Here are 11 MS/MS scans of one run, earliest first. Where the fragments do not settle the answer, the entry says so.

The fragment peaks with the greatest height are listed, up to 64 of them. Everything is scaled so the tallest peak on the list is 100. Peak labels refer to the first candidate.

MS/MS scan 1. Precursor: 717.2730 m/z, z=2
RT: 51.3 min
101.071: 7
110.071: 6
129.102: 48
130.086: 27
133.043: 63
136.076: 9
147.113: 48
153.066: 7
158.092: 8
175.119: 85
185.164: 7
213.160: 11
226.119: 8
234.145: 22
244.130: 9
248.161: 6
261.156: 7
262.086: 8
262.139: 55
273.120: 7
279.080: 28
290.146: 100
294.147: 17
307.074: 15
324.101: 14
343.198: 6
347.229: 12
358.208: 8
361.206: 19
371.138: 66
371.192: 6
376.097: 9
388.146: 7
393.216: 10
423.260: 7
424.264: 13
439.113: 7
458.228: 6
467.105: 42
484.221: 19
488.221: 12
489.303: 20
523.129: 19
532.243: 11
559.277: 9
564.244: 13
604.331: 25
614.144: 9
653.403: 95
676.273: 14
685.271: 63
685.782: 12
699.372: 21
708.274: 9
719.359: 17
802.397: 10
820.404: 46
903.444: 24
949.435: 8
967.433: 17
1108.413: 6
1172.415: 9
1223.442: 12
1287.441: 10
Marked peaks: 129.102 y1-H2O | 130.086 y1-NH3 | 133.043 imm. C(cam) | 136.076 imm. Y | 147.113 y1 | 244.130 y2-H2O | 262.139 y2 | 279.080 a2 | 307.074 b2 | 343.198 y3-H2O | 361.206 y3 | 439.113 a3 | 467.105 b3 | 484.221 y8 2+ | 489.303 y4 | 532.243 y9-CH4SO 2+ | 564.244 y9 2+ | 604.331 y5 | 614.144 b4 | 685.271 parent-CH4SO 2+ | 708.274 parent-H2O 2+ | 719.359 y6 | 802.397 y7-H2O | 820.404 y7 | 903.444 y8-CH4SO | 949.435 y8-H2O | 967.433 y8 | 1108.413 b9-CH4SO | 1172.415 b9 | 1287.441 b10
Interpretation: C[Pyro-carbamidomethyl]YC[Carbamidomethyl]M[Oxidation]TDDKVDK 75%; alternatively something unlisted 25%

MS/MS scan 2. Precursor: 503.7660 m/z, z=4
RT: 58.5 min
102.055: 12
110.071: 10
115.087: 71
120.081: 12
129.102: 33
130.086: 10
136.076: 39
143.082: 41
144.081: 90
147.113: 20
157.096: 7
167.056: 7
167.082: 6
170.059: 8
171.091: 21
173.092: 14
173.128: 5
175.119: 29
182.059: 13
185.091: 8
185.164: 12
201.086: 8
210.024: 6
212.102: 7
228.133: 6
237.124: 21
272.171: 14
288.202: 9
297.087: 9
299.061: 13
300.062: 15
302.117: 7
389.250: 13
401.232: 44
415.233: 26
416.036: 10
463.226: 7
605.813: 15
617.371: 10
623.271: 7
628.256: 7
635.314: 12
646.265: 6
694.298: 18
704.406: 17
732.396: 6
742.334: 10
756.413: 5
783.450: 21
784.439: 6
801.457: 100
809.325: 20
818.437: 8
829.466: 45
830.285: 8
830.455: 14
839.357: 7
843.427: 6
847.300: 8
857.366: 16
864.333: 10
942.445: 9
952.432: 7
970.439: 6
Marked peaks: 102.055 imm. E | 115.087 a2 | 143.082 b2 | 175.119 y1 | 212.102 b3-H2O | 401.232 y7 2+ | 617.371 y5 | 704.406 y6 | 783.450 y7-H2O | 784.439 y7-NH3 | 801.457 y7
Interpretation: AASGT[Formyl]KEDPNLVPSISNKR 10%; alternatively AASGTK[Formyl]EDPNLVPSISNKR 10%; alternatively AAS[Formyl]GTKEDPNLVPSISNKR 5%; alternatively something unlisted 75%
The doubt is over which residue is modified.

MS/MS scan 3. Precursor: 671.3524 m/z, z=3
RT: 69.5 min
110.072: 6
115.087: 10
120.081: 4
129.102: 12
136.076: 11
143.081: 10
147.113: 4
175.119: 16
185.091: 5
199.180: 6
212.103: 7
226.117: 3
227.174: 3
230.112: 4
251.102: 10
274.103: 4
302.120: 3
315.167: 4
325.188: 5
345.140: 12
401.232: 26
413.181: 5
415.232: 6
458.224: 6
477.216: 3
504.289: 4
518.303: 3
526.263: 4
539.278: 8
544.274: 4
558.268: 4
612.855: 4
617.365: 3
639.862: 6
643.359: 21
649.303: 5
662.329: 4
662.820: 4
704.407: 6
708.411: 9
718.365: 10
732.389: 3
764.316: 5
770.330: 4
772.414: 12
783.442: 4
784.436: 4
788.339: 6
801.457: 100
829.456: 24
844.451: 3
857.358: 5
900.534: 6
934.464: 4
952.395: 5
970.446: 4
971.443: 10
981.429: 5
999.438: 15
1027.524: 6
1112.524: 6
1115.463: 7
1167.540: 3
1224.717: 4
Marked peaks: 115.087 a2 | 143.081 b2 | 175.119 y1 | 185.091 int. PS | 212.103 b3-H2O | 230.112 b3 | 274.103 int. SGT[Formyl] | 315.167 int. GT[Formyl]K | 325.188 int. PNL | 345.140 int. ASGT[Formyl] | 401.232 y7 2+ | 504.289 y4 | 526.263 b6-H2O | 544.274 b6 | 612.855 y11 2+ | 617.365 y5 | 704.407 y6 | 770.330 b8-H2O | 783.442 y7-H2O | 784.436 y7-NH3 | 788.339 b8 | 801.457 y7 | 900.534 y8 | 971.443 a10 | 981.429 b10-H2O | 999.438 b10 | 1112.524 b11 | 1224.717 y11
Interpretation: AASGT[Formyl]KEDPNLVPSISNKR 65%; alternatively AASGTK[Formyl]EDPNLVPSISNKR 10%; alternatively AAS[Formyl]GTKEDPNLVPSISNKR 5%; alternatively [Formyl]-AASGTKEDPNLVPSISNKR 5%; alternatively something unlisted 15%
The doubt is over which residue is modified.

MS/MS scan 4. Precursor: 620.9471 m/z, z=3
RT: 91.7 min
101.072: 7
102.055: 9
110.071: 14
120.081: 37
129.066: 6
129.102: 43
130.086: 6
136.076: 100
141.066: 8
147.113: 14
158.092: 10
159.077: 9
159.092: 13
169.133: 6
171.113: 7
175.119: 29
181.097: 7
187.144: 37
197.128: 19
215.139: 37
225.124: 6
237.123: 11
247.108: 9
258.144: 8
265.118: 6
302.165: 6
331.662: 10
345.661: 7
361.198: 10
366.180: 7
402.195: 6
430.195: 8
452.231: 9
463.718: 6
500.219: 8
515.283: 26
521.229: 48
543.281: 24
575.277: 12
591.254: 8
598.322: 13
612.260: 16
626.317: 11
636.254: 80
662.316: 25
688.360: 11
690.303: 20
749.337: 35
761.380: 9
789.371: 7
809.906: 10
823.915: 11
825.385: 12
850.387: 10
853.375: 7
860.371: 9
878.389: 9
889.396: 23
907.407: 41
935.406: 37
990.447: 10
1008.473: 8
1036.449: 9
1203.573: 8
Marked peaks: 136.076 imm. Y | 141.066 int. GT-H2O | 158.092 y1-NH3 | 159.077 int. GT | 159.092 imm. W | 175.119 y1 | 187.144 int. TL-CO | 197.128 int. TL-H2O | 215.139 int. TL | 258.144 b5 2+ | 331.662 b6 2+ | 361.198 y2 | 402.195 b4 | 515.283 b5 | 521.229 y3 | 591.254 y9-H2O 2+ | 598.322 b6-CH4SO | 636.254 y4 | 662.316 b6 | 749.337 y5 | 761.380 b7-CH4SO | 825.385 b7 | 850.387 y6 | 889.396 y7-H2O | 907.407 y7 | 1036.449 y8
Interpretation: KGTDIM[Oxidation]YT[Formyl]GTLDC[Carbamidomethyl]WR 55%; alternatively KGTDIM[Oxidation]YTGT[Formyl]LDC[Carbamidomethyl]WR 25%; alternatively something unlisted 20%
The doubt is over which residue is modified.

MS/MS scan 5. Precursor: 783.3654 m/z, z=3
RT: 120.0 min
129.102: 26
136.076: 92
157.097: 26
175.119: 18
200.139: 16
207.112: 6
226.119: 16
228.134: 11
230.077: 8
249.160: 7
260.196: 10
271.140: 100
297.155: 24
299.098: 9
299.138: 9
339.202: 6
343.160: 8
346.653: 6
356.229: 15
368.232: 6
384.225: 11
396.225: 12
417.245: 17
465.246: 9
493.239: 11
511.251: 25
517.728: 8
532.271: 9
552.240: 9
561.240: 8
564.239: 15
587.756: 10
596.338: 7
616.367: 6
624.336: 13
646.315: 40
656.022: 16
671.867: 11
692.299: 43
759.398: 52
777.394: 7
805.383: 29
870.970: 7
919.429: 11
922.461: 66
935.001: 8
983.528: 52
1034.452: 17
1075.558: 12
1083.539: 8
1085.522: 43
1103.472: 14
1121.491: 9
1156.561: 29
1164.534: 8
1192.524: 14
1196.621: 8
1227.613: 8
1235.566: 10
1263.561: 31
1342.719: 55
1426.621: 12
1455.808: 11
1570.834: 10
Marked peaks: 136.076 imm. Y | 175.119 y1 | 200.139 int. LN-CO | 228.134 int. LN | 230.077 int. ND | 343.160 int. LND | 346.653 b5 2+ | 417.245 y3 | 511.251 int. AYYL | 517.728 b8 2+ | 532.271 y4 | 552.240 b9-H2O 2+ | 561.240 b9 2+ | 564.239 b4 | 587.756 b10-H2O 2+ | 646.315 y5 | 692.299 b5 | 759.398 y6 | 805.383 b6 | 919.429 b7 | 922.461 y7 | 1034.452 b8 | 1085.522 y8 | 1103.472 b9-H2O | 1121.491 b9 | 1156.561 y9 | 1192.524 b10 | 1235.566 a11 | 1263.561 b11 | 1426.621 b12
Interpretation: S[Formyl]REYQLNDSAAYYLNDLER 45%; alternatively [Formyl]-SREYQLNDSAAYYLNDLER 30%; alternatively something unlisted 25%
The doubt is over which residue is modified.

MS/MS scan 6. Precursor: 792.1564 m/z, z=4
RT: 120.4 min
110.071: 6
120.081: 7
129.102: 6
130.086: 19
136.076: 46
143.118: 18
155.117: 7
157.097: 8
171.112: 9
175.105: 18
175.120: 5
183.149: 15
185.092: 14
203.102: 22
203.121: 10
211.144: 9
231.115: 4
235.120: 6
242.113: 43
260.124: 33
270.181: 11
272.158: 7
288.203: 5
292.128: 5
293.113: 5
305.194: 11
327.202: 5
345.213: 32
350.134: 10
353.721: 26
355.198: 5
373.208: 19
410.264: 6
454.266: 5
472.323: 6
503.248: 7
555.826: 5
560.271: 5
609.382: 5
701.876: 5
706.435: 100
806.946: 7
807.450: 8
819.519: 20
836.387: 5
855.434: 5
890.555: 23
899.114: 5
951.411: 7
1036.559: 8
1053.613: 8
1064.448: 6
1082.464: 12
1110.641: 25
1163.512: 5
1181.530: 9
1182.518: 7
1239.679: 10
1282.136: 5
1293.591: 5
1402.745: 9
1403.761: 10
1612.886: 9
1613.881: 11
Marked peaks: 110.071 imm. H | 129.102 int. GV-CO | 136.076 imm. Y | 143.118 int. GI-CO | 157.097 int. GV | 171.112 int. GI | 175.105 a2 | 175.120 y1 | 183.149 int. PI-CO | 185.092 b2-H2O | 203.102 b2 | 203.121 int. VM-CO | 211.144 int. PI | 231.115 int. VM | 235.120 int. PH | 242.113 b3-H2O | 260.124 b3 | 270.181 int. GIV | 272.158 int. TGI | 288.203 y2 | 292.128 int. GYA | 293.113 int. YE | 305.194 y5 2+ | 345.213 a4 | 350.134 int. YEG | 353.721 y6 2+ | 355.198 b4-H2O | 373.208 b4 | 410.264 y7 2+ | 454.266 b5-H2O | 472.323 y4 | 503.248 int. PIYE | 555.826 y10 2+ | 560.271 int. PIYEG | 609.382 y5 | 701.876 y12 2+ | 706.435 y6 | 806.946 y14 2+ | 807.450 y14 2+ isotope | 819.519 y7 | 890.555 y8 | 1053.613 y9 | 1110.641 y10 | 1239.679 y11 | 1402.745 y12 | 1612.886 y14 | 1613.881 y14 isotope
Interpretation: TTGIVMD[Dehydrated]SGDGVTHTVPIYEGYALPHAILR 30%; alternatively TTGIVMDSGD[Dehydrated]GVTHTVPIYEGYALPHAILR 30%; alternatively TTGIVMDSGDGVTHT[Dehydrated]VPIYEGYALPHAILR 10%; alternatively TTGIVMDSGDGVT[Dehydrated]HTVPIYEGYALPHAILR 10%; alternatively something unlisted 20%
The doubt is over which residue is modified.

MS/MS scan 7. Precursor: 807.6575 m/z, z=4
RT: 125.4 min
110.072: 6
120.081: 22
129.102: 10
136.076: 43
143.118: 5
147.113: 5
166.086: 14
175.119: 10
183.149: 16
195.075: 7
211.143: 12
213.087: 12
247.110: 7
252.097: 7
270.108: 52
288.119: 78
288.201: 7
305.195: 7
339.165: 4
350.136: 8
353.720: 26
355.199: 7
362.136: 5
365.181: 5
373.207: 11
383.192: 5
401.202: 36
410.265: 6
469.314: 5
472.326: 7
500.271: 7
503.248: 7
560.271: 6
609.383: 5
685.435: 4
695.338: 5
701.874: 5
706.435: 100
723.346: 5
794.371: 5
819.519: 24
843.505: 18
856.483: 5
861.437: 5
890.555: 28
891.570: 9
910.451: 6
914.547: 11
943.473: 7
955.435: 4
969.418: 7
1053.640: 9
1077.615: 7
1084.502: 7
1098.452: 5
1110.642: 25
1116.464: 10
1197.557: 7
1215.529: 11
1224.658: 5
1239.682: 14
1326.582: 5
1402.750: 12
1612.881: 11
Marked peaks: 110.072 imm. H | 136.076 imm. Y | 175.119 y1 | 183.149 int. PI-CO | 211.143 int. PI | 213.087 b2-H2O | 247.110 int. VM[Oxidation] | 270.108 b3-H2O | 288.119 b3 | 288.201 y2 | 305.195 y5 2+ | 350.136 int. YEG | 353.720 y6 2+ | 362.136 int. VM[Oxidation]D | 373.207 a4 | 383.192 b4-H2O | 401.202 b4 | 410.265 y7 2+ | 472.326 y4 | 500.271 b5 | 503.248 int. PIYE | 560.271 int. PIYEG | 609.383 y5 | 701.874 y12 2+ | 706.435 y6 | 819.519 y7 | 856.483 y15 2+ | 890.555 y8 | 1110.642 y10 | 1239.682 y11 | 1402.750 y12 | 1612.881 y14
Interpretation: [Formyl]-TTGIVM[Oxidation]DSGDGVTHTVPIYEGYALPHAILR 90%
Molecular formula: C143H223N37O46S; Bond coverage: 15 of 29; Order not shown by the fragments: T1-G3, M6-T15, P17-I18, G21-Y22, A27-I28

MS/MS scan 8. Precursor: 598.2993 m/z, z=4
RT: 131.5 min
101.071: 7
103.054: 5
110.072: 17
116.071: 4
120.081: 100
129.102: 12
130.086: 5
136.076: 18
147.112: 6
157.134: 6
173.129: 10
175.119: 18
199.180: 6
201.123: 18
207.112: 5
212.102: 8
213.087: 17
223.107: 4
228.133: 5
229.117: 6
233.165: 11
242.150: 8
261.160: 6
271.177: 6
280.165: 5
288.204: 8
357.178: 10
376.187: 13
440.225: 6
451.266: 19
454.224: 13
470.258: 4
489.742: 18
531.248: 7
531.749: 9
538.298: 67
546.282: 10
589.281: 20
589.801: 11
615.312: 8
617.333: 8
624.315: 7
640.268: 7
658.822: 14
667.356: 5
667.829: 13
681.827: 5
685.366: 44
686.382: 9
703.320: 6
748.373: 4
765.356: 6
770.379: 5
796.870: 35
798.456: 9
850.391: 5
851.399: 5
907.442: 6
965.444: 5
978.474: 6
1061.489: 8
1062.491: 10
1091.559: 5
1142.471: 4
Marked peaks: 110.072 imm. H | 120.081 imm. F | 136.076 imm. Y | 173.129 a2 | 175.119 y1 | 201.123 b2 | 213.087 int. PD | 229.117 int. DL | 233.165 int. LF-CO | 261.160 int. LF | 271.177 y2-NH3 | 288.204 y2 | 376.187 int. DLF | 451.266 b4 | 454.224 b8 2+ | 489.742 b9 2+ | 538.298 y4 | 546.282 b10 2+ | 589.801 b11 2+ | 667.356 y5-H2O | 681.827 b13-H2O 2+ | 685.366 y5 | 770.379 b7 | 796.870 b15 2+ | 798.456 y6 | 907.442 b8 | 978.474 b9 | 1091.559 b10
Interpretation: SLLHGDFHALSS[Formyl]SPDLFSYIR 40%; alternatively SLLHGDFHALSSS[Formyl]PDLFSYIR 40%; alternatively SLLHGDFHALS[Formyl]SSPDLFSYIR 5%
The doubt is over which residue is modified.

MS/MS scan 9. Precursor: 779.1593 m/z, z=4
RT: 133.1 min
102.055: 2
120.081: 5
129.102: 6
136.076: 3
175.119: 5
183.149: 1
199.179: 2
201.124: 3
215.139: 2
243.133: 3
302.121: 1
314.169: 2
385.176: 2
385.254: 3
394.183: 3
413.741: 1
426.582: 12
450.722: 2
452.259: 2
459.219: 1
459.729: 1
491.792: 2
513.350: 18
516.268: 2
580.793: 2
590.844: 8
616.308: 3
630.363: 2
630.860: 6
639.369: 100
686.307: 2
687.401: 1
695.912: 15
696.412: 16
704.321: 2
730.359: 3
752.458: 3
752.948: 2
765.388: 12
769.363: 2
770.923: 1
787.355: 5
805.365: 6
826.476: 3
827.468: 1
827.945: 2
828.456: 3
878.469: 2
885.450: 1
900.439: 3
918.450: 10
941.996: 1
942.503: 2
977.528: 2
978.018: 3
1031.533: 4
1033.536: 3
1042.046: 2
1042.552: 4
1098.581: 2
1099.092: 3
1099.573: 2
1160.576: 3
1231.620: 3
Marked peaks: 102.055 imm. E | 175.119 y1 | 215.139 int. TL | 243.133 int. LE | 314.169 int. LEA | 385.254 y3 | 394.183 b9-H2O 2+ | 413.741 y7 2+ | 426.582 y11 3+ | 450.722 b10-H2O 2+ | 452.259 int. PPTR | 459.219 b5 | 459.729 b10 2+ | 491.792 y8 2+ | 513.350 y4 | 516.268 b11 2+ | 580.793 b12 2+ | 590.844 y10 2+ | 616.308 b13 2+ | 630.363 y11-H2O 2+ | 630.860 y11-NH3 2+ | 639.369 y11 2+ | 686.307 b8-H2O | 687.401 y12-NH3 2+ | 695.912 y12 2+ | 696.412 y12 2+ isotope | 704.321 b8 | 730.359 b15 2+ | 752.458 y13 2+ | 787.355 b9-H2O | 805.365 b9 | 826.476 y7 | 827.945 y14 2+ | 885.450 y15 2+ | 900.439 b10-H2O | 918.450 b10 | 941.996 y16 2+ | 942.503 y16 2+ isotope | 977.528 y17 2+ | 1031.533 b11 | 1033.536 y18-NH3 2+ | 1042.046 y18 2+ | 1042.552 y18 2+ isotope | 1098.581 y19 2+ | 1099.092 y19 2+ isotope | 1160.576 b12 | 1231.620 b13
Interpretation: KDGSASGTTLLEALDC[Trioxidation]ILPPTRPTDKPLR 90%
Molecular formula: C132H225N37O47S; Bond coverage: 18 of 28; Order not shown by the fragments: K1-A5, S6-T8, P20-T21, P23-D25, P27-L28

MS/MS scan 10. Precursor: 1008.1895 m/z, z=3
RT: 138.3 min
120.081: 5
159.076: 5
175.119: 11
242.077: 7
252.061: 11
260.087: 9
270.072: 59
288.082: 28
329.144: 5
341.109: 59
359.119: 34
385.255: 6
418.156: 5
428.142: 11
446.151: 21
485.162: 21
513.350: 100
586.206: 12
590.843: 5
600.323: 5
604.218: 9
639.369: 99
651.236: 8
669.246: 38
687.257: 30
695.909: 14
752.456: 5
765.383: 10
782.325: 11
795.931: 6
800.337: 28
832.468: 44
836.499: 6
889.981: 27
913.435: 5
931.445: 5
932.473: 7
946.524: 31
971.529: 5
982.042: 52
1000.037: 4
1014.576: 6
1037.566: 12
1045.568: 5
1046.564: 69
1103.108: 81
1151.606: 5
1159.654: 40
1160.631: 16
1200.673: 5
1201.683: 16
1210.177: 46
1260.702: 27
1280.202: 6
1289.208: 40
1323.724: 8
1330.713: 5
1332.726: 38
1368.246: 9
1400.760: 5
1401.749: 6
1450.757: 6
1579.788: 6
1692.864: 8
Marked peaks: 159.076 int. SA | 175.119 y1 | 260.087 a3 | 270.072 b3-H2O | 288.082 b3 | 341.109 b4-H2O | 359.119 b4 | 385.255 y3 | 418.156 a5 | 428.142 b5-H2O | 446.151 b5 | 485.162 b6-H2O | 513.350 y4 | 586.206 b7-H2O | 590.843 y10 2+ | 604.218 b7 | 639.369 y11 2+ | 687.257 b8-H2O | 695.909 y12 2+ | 752.456 y13 2+ | 800.337 b9-H2O | 832.468 y14 2+ | 889.981 y15 2+ | 913.435 b10-H2O | 931.445 b10 | 946.524 y16 2+ | 982.042 y17 2+ | 1037.566 y18-H2O 2+ | 1046.564 y18 2+ | 1103.108 y19 2+ | 1159.654 y20 2+ | 1210.177 y21 2+ | 1260.702 y22 2+ | 1280.202 y23-H2O 2+ | 1289.208 y23 2+ | 1323.724 y24-H2O 2+ | 1332.726 y24 2+ | 1368.246 y25 2+
Interpretation: [Formyl]-DGSASGTTLLEALDC[Carbamidomethyl]ILPPTRPTDKPLR 85%; alternatively something unlisted 15%
Molecular formula: C129H216N36O45S; Bond coverage: 19 of 27; Order not shown by the fragments: D1-S3, P19-D24, P26-L27

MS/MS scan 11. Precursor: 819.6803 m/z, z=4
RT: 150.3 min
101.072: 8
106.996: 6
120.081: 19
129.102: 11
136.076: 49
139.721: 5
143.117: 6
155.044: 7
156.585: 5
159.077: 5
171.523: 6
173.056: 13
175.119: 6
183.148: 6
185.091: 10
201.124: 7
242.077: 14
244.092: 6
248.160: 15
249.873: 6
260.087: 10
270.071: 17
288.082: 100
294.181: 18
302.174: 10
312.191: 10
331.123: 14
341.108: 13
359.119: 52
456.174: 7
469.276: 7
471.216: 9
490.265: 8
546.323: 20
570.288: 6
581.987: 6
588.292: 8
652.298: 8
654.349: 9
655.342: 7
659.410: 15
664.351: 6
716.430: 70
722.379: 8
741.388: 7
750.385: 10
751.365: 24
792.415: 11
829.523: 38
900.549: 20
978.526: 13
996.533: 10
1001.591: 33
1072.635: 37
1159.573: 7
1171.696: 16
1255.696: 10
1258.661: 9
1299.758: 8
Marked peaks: 129.102 y1-H2O | 136.076 imm. Y | 155.044 b2-H2O | 159.077 int. GT | 173.056 b2 | 201.124 int. TV | 244.092 int. NE | 248.160 y2 | 260.087 a3 | 270.071 b3-H2O | 288.082 b3 | 294.181 int. PLT-H2O | 312.191 int. PLT | 331.123 a4 | 341.108 b4-H2O | 359.119 b4 | 456.174 b5 | 546.323 y5 | 652.298 b7-H2O | 654.349 int. PLTVNE | 659.410 y6 | 716.430 y7 | 751.365 b8-H2O | 829.523 y8 | 900.549 y9 | 1001.591 y10 | 1072.635 y11 | 1171.696 y12 | 1299.758 y14
Interpretation: [Formyl]-SGDAPLTVNELGTAYVSATTGAVATALGLNALTK 30%; alternatively S[Formyl]GDAPLTVNELGTAYVSATTGAVATALGLNALTK 5%; alternatively something unlisted 65%
The doubt is over which residue is modified.

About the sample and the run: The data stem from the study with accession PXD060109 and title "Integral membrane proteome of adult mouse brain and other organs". This one is from Mus musculus. Conditions of this sample: genotype: wild type; material: spleen; extract: integral membrane fraction (carbonate-extracted); time: adult. Protease used: trypsin.